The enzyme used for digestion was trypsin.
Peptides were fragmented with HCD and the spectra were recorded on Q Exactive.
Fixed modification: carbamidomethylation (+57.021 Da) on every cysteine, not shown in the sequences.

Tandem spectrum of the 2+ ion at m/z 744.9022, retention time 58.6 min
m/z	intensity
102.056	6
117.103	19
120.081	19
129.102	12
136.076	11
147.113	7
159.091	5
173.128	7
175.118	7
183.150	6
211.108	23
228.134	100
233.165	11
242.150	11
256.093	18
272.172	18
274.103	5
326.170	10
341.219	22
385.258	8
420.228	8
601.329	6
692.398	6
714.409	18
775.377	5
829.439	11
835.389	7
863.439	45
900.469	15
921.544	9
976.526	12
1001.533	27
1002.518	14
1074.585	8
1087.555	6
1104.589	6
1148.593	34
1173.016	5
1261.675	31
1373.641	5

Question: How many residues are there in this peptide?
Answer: It has 13 residues.

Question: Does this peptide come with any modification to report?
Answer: No, none.

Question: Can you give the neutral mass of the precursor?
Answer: 1487.790 Da, where the mass equals 2 times (m/z − 1.00728).

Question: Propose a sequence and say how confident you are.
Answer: VQIFTADLSEIPR
Estimated probability: 90%
Other possibilities: -

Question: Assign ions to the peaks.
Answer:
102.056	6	imm E
117.103	19	unknown
120.081	19	imm F
129.102	12	unknown
136.076	11	unknown
147.113	7	unknown
159.091	5	unknown
173.128	7	unknown
175.118	7	y1+
183.150	6	unknown
211.108	23	b2-NH3+
228.134	100	b2+
233.165	11	unknown
242.150	11	internal-QI
256.093	18	unknown
272.172	18	y2+
274.103	5	unknown
326.170	10	unknown
341.219	22	b3+
385.258	8	y3+
420.228	8	unknown
601.329	6	y5+
692.398	6	unknown
714.409	18	y6+
775.377	5	unknown
829.439	11	y7+
835.389	7	unknown
863.439	45	unknown
900.469	15	y8+
921.544	9	unknown
976.526	12	unknown
1001.533	27	y9+
1002.518	14	unknown
1074.585	8	unknown
1087.555	6	unknown
1104.589	6	unknown
1148.593	34	y10+
1173.016	5	unknown
1261.675	31	y11+
1373.641	5	unknown

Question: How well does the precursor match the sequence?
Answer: Calc. m/z 744.9065, error -5.7 ppm.

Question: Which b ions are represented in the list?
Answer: b2 and b3.

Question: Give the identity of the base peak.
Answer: For m/z 228.134, the assignment is b2+: the first 2 residues (VQ), charge 1+.